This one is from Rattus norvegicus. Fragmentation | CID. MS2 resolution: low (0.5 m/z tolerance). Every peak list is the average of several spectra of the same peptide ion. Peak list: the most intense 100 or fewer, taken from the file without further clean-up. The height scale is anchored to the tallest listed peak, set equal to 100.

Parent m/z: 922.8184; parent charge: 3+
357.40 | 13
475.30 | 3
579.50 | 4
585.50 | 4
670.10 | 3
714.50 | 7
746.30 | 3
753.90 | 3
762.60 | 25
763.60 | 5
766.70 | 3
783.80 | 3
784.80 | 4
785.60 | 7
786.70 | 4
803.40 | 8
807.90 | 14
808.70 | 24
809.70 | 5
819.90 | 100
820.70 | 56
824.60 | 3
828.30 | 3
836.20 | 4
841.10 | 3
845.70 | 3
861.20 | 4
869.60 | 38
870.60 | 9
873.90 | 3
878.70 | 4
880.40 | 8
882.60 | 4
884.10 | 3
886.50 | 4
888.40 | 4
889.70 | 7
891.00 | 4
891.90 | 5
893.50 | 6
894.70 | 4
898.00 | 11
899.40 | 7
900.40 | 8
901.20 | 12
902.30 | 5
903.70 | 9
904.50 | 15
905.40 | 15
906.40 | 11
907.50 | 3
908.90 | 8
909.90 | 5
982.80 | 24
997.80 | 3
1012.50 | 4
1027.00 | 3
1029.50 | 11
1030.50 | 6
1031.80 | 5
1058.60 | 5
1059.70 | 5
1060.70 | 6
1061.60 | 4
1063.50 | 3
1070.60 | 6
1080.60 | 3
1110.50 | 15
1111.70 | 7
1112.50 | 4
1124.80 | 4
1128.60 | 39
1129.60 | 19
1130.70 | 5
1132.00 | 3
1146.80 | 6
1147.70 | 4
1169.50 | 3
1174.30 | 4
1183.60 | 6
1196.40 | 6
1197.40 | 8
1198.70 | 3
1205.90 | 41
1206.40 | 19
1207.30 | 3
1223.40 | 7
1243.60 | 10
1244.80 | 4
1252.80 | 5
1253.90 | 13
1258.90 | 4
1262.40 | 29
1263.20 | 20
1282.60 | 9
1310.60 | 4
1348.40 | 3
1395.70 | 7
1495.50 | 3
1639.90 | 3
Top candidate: SVQSSGASVLIVDPDLQENLEEVLPK
Assignment confidence: 0.90
Next best: none found
Monoisotopic mass: 2765.4335 Da
Cleavages seen: 9 of 25
Residues whose order the peaks leave open: S1-V9, P14-L16, E18-L20, E21-V23, P25-K26
Ion assignments: 819.90 [y14^2], 1205.90 [b23^2], 1128.60 [b12], 869.60 [y15^2], 1262.40 [b24^2], 762.60 [y13^2], 982.80 [y17^2], 1129.60 [b12 13C], 904.50 [b18-H2O^2], 1110.50 [b12-H2O], 357.40 [y3], 1029.50 [b11], 1243.60 [b13], 803.40 [b9], 714.50 [y6], 1111.70 [b12-H2O 13C], 899.40 [b10-NH3], 1070.60 [y9], 1030.50 [b11 13C], 1012.50 [b11-NH3], 1198.70 [y10]